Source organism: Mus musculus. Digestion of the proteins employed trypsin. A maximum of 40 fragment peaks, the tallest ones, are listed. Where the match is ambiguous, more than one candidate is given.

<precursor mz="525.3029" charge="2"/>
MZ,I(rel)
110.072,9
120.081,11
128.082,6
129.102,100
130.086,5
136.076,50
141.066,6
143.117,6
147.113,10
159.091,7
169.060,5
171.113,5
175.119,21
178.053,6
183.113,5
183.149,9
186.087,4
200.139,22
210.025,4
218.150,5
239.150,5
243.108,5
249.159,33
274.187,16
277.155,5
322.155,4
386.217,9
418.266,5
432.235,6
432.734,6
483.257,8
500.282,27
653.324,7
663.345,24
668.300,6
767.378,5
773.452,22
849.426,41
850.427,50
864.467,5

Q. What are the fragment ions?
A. 147.113 is y1 +K, 218.150 is y2 +A, 418.266 is y4 +TV, 773.452 is y7 +NQL, 277.155 is b2 +YI, 129.102 is y1-18, 130.086 is y1-17, 249.159 is a2, 136.076 is imm. Y

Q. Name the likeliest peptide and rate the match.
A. YINQLTVAK
ID confidence: 99%
Likely co-fragmented peptide: AKWYPEVR/2 at m/z 524.78, with 175.119 is y1, 200.139 is b2, 274.187 is y2, 386.217 is b3, 500.282 is y4, 663.345 is y5, 849.426 is y6